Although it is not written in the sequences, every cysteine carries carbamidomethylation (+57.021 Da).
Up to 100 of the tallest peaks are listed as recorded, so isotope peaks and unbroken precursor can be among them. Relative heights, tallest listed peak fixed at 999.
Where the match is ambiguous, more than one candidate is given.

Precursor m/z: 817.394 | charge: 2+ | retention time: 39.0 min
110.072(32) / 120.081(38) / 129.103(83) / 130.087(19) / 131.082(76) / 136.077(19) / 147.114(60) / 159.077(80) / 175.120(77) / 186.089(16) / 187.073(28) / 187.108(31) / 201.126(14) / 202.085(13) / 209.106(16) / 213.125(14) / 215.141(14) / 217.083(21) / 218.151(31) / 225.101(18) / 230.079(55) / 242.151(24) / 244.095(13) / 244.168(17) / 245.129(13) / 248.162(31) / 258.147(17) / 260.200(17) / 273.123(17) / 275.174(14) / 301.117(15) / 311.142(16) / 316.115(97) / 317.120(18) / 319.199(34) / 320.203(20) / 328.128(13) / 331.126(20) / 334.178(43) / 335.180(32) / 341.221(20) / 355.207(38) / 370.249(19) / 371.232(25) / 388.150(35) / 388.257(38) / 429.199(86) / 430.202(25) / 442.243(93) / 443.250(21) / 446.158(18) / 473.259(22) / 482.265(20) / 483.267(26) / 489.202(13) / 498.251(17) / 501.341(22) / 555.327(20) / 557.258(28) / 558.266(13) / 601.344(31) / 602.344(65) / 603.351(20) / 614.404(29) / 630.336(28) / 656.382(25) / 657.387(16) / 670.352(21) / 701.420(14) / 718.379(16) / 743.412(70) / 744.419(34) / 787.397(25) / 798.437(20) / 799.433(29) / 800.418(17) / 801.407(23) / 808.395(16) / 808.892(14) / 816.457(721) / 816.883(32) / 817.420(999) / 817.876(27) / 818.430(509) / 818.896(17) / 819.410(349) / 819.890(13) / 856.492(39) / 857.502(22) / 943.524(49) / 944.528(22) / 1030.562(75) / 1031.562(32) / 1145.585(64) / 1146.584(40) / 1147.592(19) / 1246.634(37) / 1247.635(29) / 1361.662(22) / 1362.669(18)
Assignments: Imm-H 110.072 | y1-H2O 129.103 | y1-NH3 130.087 | a2 131.082 | y1 147.114 | b2 159.077 | y2-NH3 201.126 | y2 218.151 | b3 273.123 | AND internal 301.117 | NDT internal 331.126 | y3 355.207 | b4 388.150 | y4 442.243 | y4 iso1 443.250 | y5 555.327 | y6 656.382 | y6 iso1 657.387 | y7 743.412 | y7 iso1 744.419 | y8 856.492 | y8 iso1 857.502 | y9 943.524 | y9 iso1 944.528 | y10 1030.562 | y10 iso1 1031.562 | y11 1145.585 | y11 iso1 1146.584 | y11 iso2 1147.592 | y12 1246.634 | y12 iso1 1247.635 | y13 1361.662 | y13 iso1 1362.669
Call: SANDTDSSLSTISHAK (confidence 99%)
PTMs: none
Theoretical neutral mass: 1632.7591 Da
Matched intensity: 23%
Bond coverage: 14 of 15
Protein: Fre7p (FRE7, A0A1D8PTG2)
Residues: 325-340
Protein's organism: Candida albicans
Order taken from the database: S1-A2

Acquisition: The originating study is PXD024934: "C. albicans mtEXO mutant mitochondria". Sample: Candida albicans. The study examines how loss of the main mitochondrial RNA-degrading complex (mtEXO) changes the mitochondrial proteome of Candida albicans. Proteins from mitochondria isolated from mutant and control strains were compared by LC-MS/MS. Proteins were proteolysed with trypsin. Run on LTQ Orbitrap Elite, fragmented with HCD.